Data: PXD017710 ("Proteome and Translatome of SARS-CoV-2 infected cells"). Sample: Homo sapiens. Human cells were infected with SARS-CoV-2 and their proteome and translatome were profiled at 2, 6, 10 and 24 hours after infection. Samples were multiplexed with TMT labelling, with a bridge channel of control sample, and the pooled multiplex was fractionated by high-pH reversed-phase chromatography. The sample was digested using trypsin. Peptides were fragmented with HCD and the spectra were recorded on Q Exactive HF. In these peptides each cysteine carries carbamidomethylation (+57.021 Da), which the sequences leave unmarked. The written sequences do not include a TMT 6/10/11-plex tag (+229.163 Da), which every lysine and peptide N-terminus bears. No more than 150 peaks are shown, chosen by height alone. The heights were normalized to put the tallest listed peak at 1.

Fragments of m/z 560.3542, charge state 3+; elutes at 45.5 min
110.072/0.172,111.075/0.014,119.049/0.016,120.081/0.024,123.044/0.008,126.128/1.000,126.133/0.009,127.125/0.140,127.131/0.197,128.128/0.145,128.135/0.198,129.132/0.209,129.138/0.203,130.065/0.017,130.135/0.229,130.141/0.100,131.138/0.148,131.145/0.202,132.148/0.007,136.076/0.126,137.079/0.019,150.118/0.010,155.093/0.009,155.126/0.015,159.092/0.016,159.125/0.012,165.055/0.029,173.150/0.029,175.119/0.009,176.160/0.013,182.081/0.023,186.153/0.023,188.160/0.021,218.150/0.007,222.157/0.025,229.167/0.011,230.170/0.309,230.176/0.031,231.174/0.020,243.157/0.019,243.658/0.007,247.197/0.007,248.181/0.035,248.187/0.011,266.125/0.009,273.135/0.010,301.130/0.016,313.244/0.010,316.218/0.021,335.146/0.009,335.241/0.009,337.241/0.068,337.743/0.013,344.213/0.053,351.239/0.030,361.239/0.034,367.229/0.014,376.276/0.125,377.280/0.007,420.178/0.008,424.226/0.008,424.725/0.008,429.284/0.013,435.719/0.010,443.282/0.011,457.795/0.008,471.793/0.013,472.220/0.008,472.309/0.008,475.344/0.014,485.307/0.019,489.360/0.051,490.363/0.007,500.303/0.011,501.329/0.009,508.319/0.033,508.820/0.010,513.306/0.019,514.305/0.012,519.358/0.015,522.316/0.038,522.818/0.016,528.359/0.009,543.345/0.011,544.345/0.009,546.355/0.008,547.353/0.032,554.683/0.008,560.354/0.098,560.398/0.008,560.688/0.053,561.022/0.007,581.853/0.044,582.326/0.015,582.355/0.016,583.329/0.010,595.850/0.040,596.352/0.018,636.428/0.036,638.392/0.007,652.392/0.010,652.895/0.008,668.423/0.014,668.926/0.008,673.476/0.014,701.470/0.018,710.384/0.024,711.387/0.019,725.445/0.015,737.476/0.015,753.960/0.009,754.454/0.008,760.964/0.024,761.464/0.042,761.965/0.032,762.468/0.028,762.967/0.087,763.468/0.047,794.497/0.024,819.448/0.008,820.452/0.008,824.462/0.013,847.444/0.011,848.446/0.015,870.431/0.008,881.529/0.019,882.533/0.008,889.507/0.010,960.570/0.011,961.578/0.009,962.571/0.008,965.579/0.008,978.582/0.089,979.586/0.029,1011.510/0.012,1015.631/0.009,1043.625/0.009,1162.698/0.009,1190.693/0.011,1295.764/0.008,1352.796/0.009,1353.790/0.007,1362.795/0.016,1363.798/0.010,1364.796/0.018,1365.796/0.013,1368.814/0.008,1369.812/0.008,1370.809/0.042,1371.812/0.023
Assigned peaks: 120.081 is immonium F, 126.128 is tag reporter, 126.133 is tag reporter, 127.125 is tag reporter, 127.131 is tag reporter, 128.128 is tag reporter, 128.135 is tag reporter, 129.132 is tag reporter, 129.138 is tag reporter, 130.135 is tag reporter, 130.141 is tag reporter, 131.138 is tag reporter, 131.145 is tag reporter, 132.148 is tag reporter iso1, 230.170 is whole tag, 231.174 is whole tag iso1, 316.218 is a1, 344.213 is b1, 351.239 is b2^2, 376.276 is y1, 377.280 is y1 iso1, 443.282 is b4^2, 471.793 is b5^2, 489.360 is y2, 490.363 is y2 iso1, 513.306 is b6-H2O^2, 522.316 is b6^2, 522.818 is b6^2 iso1, 554.683 is p-NH3^3, 560.354 is p^3, 560.688 is p^3 iso1, 561.022 is p^3 iso2, 595.850 is b7^2, 596.352 is b7^2 iso1, 636.428 is y3, 652.392 is b8^2, 652.895 is b8^2 iso1, 668.423 is y8^2, 668.926 is y8^2 iso1, 673.476 is a2, 701.470 is b2, 737.476 is y4, 794.497 is y5, 881.529 is y6, 882.533 is y6 iso1, 960.570 is y7-H2O, 961.578 is y7-H2O iso1, 978.582 is y7, 979.586 is y7 iso1, 1015.631 is a6, 1043.625 is b6, 1162.698 is a7, 1190.693 is b7
Leading candidate: NKPSGTFIK (prob. 0.99)
Modified residues: only the fixed ones
Calculated monoisotopic mass: 1678.0386 Da
Precursor error: +1.3 ppm
Explained intensity: 68%
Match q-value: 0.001
Protein match: DBIRD complex subunit ZNF326 (ZNF326, Q5BKZ1)
Observed mass: 1678.041 Da
Residues whose order the peaks leave open: none